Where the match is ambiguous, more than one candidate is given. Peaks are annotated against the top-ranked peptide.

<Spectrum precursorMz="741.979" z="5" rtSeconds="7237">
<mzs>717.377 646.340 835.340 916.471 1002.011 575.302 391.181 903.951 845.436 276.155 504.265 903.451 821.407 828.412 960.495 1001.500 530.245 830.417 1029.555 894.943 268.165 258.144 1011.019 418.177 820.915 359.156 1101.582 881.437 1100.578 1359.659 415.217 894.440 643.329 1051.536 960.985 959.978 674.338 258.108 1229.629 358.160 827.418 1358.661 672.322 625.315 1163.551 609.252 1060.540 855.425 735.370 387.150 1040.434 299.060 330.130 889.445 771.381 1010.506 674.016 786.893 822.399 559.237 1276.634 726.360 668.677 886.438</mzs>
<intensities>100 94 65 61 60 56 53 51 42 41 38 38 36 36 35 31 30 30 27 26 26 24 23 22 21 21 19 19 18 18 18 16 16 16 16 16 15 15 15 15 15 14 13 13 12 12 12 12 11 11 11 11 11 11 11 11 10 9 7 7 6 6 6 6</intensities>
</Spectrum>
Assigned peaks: y(2) +EK = 276.155, y(3) +D = 391.181, y(4) +I = 504.265, y(5) +A = 575.302, y(6) +A = 646.340, y(7) +A = 717.377, y(8) +Q = 845.436, y(9) +A = 916.471, y(10) +L = 1029.555, y(11) +A = 1100.578, y(12) +E = 1229.629, y(13) +E = 1358.661, b(4) = 415.217, b(5) +D = 530.245, b(6) +I = 643.329, b(16)++ = 903.451, b(17)++ +I = 959.978, b(18)++ +T = 1010.506, b(18)+++ = 674.016, y(2)-H2O = 258.144, y(8)-H2O = 827.418, y(8)-NH3 = 828.412, b(3)-H2O = 268.165, b(6)-H2O = 625.315, b(15)-H2O++ = 820.915, b(15)-NH3++ = 821.407, b(16)-NH3++ = 894.943, b(18)-H2O++ = 1001.500, b(18)-NH3++ = 1002.011, b(19)-NH3++ = 1051.536, internal QE = 258.108, internal EEA = 330.130, internal LED = 358.160, internal TQE = 359.156, internal QEE = 387.150, b(16)++ isotope = 903.951, y(11) isotope = 1101.582, y(13) isotope = 1359.659
Best match: ATLEDIKEREETVGSFITVTQEEALAQAAAIDEK 0.99
Modifications: none; Formula: C159H261N41O60; Monoisotopic mass: 3704.8632 Da; Intensity explained: 74%; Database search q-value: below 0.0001; Order taken from the database: A1-E4, K7-F16, V19-Q21, E33-K34

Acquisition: Species: Streptococcus mutans serotype C. The sample: material: cytoplasmic membrane; medium: Terleckyj defined medium; genotype: srtA deletion. Protease: trypsin. Instrument = Q Exactive HF.